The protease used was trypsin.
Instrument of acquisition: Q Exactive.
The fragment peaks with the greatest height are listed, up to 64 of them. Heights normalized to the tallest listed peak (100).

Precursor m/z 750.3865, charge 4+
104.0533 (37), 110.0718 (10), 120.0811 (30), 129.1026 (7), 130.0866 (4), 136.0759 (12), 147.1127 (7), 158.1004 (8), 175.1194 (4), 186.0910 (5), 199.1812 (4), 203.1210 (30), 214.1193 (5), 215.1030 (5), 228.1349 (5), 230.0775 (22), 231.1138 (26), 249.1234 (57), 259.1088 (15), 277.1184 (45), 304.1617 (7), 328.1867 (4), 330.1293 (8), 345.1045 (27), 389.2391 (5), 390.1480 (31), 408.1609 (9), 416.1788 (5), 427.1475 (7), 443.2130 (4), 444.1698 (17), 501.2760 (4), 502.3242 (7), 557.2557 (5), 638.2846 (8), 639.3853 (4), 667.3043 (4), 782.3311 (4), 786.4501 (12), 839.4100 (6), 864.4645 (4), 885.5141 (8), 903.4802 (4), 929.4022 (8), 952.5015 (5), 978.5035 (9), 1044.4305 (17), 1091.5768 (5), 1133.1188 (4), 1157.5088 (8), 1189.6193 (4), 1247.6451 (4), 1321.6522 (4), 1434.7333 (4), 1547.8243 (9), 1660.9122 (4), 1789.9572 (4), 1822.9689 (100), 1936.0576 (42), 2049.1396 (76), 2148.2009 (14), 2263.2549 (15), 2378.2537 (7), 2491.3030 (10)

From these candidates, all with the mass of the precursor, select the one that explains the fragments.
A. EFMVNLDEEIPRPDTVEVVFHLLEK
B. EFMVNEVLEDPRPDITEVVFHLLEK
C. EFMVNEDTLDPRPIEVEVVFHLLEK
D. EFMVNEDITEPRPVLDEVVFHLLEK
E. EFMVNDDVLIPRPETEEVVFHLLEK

EFMVNDDVLIPRPETEEVVFHLLEK, choice E. A count of matched b and y ions gives 11 for A, 11 for B, 11 for C, 11 for D and 16 for E.

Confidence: near certain
Peak identities:
1822.9689,y15
2049.1396,y17
249.1234,a2
277.1184,b2
1936.0576,y16
104.0533,imm. M
390.1480,b3-H2O
203.1210,internal MV-CO
120.0811,imm. F
345.1045,internal NDD
231.1138,internal MV
230.0775,internal ND
444.1698,internal VNDD
259.1088,b2-H2O
2263.2549,y19
2148.2009,y18
786.4501,y6
110.0718,imm. H
408.1609,b3
330.1293,internal DDV
885.5141,y7
502.3242,y4
2378.2537,y20
129.1026,y1-H2O
147.1127,y1
389.2391,y3
214.1193,internal VN
215.1030,internal DV
328.1867,internal DVL
903.4802,y15-NH3 2+
1189.6193,y20 2+
443.2130,internal DDVL
639.3853,y5
130.0866,y1-NH3
864.4645,y22 3+